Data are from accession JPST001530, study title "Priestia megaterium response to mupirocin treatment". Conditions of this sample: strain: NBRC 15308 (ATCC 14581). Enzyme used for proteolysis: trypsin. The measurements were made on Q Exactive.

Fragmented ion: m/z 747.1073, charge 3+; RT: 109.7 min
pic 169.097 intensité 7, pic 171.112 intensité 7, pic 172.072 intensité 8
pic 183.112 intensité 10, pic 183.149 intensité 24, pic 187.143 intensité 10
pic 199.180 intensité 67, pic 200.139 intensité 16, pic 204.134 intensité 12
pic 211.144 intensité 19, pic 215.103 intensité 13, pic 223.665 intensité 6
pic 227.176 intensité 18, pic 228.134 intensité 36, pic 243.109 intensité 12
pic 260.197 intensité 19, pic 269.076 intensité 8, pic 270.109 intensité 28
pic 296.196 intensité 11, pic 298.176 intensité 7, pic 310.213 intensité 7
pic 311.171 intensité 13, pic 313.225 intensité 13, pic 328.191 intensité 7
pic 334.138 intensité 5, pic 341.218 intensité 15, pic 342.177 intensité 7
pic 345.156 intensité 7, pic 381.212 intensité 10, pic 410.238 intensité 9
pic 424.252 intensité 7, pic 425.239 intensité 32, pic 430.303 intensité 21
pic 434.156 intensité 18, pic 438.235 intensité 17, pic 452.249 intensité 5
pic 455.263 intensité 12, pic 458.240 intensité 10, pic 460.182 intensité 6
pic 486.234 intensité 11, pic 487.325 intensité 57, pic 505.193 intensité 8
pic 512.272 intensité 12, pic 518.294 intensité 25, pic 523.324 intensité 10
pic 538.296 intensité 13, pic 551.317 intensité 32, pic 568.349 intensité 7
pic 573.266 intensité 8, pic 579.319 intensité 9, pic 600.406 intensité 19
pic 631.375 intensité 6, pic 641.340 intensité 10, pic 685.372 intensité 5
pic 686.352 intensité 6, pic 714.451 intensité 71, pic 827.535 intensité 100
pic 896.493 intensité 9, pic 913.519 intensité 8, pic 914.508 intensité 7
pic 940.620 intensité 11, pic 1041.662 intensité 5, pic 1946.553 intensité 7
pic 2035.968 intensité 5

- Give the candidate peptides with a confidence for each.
  LIGNAFSPIVDATLLNIGGIIK
Reliability: very high

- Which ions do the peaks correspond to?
  260.197 (y2 +IK) | 187.143 (y3^2 +I) | 430.303 (y4 +G) | 487.325 (y5 +G) | 600.406 (y6 +I) | 714.451 (y7 +N) | 827.535 (y8 +L) | 940.620 (y9 +L) | 1041.662 (y10 +T) | 227.176 (b2 +LI) | 913.519 (b9) | 381.212 (b4-NH3) | 452.249 (b5-NH3) | 685.372 (b7-H2O) | 686.352 (b7-NH3) | 896.493 (b9-NH3) | 199.180 (a2) | 171.112 (int IG) | 172.072 (int GN) | 183.149 (int PI-CO) | 200.139 (int LN-CO) | 211.144 (int PI) | 215.103 (int VD) | 228.134 (int LN) | 243.109 (int GNA) | 298.176 (int SPI) | 310.213 (int PIV) | 341.218 (int LLN) | 342.177 (int NIGG) | 425.239 (int PIVD)

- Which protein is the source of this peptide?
  Phosphotransferase system, EIIC family protein (BG04_1145, A0A0B6ARF9), residues 143 to 164.